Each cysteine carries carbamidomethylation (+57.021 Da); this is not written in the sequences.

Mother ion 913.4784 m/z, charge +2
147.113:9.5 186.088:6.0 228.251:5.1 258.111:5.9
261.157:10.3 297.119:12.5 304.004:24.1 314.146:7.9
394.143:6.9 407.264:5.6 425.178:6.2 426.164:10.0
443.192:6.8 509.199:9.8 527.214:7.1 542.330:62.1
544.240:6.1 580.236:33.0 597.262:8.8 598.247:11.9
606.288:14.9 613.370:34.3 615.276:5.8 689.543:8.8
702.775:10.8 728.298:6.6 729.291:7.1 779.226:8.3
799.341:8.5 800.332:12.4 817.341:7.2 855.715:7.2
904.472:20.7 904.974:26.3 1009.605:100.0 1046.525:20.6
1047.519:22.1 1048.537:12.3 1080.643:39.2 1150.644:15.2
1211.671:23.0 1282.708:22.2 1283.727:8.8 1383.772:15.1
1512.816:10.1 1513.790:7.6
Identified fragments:
147.113 y1
186.088 b2
258.111 internal-QE
261.157 y2
297.119 b3-NH3
314.146 b3
425.178 b4-H2O
426.164 b4-NH3
443.192 b4
527.214 b5-NH3
542.330 y5
544.240 b5
597.262 b6-H2O
598.247 b6-NH3
613.370 y6
615.276 b6
728.298 b7-H2O
729.291 b7-NH3
799.341 b8-H2O
800.332 b8-NH3
817.341 b8
904.472 parent-H2O^2
904.974 parent-NH3^2
1009.605 y10
1080.643 y11
1211.671 y12
1282.708 y13
1383.772 y14
1512.816 y15
First choice: QGQETAMAPSLVAPALNK
ID confidence: 99%
Other contenders: -
Precursor mass error: +1.0 ppm | Explained intensity: 70% | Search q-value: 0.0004 | Protein match: Microtubule-associated protein RP/EB family member 1 (MAPRE1, Q3ZBD9) | Precursor neutral mass: 1824.942 Da

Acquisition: The material is from Bos taurus. Sample conditions: material: hypothalamic arcuate nucleus. Enzymatic digestion was performed using trypsin. Measured on Q Exactive HF (HCD).